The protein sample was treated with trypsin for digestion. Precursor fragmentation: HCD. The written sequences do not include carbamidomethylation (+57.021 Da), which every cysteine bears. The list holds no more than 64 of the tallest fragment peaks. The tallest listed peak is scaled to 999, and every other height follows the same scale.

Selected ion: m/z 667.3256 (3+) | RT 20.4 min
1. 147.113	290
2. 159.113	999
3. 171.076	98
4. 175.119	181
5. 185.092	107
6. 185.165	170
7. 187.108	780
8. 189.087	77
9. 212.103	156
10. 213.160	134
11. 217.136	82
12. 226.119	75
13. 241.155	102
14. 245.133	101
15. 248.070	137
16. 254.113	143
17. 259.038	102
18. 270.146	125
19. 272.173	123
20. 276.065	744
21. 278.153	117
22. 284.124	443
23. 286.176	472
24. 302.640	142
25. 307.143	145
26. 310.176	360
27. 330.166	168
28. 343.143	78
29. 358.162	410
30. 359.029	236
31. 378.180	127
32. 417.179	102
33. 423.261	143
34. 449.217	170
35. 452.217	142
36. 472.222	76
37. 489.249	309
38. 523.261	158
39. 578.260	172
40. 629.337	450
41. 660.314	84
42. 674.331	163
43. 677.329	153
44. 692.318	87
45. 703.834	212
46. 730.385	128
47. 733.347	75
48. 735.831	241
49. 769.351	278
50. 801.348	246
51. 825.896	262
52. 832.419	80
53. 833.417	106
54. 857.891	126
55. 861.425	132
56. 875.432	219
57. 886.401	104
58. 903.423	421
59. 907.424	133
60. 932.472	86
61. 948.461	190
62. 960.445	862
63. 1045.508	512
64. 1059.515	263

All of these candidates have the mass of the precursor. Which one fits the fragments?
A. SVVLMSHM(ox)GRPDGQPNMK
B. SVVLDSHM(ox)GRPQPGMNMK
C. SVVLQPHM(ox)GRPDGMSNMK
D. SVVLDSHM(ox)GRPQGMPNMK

The answer is A, SVVLMSHM(ox)GRPDGQPNMK. Matching the b and y ions to the spectrum gives 13 for A, 7 for B, 7 for C and 9 for D.

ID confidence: 0.90
Assignments: 159.11 (a2+), 187.11 (b2+), 286.18 (b3+), 489.25 (y4+), 147.11 (y1+), 769.35 (y14-CH4SO++), 825.90 (y15-CH4SO++), 801.35 (y14++), 735.83 (y13++), 875.43 (y16-CH4SO++), 703.83 (y13-CH4SO++), 948.46 (y17-NH3++), 674.33 (y6+), 907.42 (y16++), 857.89 (y15++), 278.15 (y2+), 886.40 (y8+), 245.13 (y4++), 692.32 (b13++), 343.14 (int(PNM)), 472.22 (y4-NH3+)
Another precursor seems to contribute: DCVGPEVEAACK, 2+, precursor 667.79. Ions: 276.07 (b2+), 307.14 (y2+), 378.18 (y3+), 449.22 (y4+), 578.26 (y5+), 677.33 (y6+), 903.42 (y8+), 960.45 (y9+), 1059.52 (y10+)